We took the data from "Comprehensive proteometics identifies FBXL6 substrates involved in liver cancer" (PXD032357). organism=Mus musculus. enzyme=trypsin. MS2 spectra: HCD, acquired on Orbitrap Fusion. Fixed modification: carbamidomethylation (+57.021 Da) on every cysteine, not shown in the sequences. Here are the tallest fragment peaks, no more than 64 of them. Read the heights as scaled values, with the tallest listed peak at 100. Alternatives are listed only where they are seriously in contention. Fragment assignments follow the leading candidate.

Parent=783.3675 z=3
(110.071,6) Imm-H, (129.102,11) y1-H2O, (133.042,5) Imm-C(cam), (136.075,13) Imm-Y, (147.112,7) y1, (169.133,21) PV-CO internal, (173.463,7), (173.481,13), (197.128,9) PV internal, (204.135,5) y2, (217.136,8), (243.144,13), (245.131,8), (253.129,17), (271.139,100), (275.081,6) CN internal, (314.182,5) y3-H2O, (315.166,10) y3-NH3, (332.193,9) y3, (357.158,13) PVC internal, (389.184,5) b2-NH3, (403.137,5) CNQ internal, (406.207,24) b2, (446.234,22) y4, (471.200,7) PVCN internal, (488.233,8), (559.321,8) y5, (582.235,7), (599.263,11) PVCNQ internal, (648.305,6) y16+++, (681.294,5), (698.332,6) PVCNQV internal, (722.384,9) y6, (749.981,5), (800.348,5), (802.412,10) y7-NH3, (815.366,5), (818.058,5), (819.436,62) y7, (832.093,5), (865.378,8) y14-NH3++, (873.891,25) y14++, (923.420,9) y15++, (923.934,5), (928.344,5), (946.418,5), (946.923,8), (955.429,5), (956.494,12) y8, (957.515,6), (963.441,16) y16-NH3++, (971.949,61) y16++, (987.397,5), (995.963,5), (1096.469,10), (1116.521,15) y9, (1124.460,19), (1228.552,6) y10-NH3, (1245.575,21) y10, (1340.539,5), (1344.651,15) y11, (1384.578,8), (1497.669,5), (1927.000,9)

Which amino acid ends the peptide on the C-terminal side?
K, lysine.

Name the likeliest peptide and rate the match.
1) YK(gg)PVCNQVECHPYLNQGK: 99%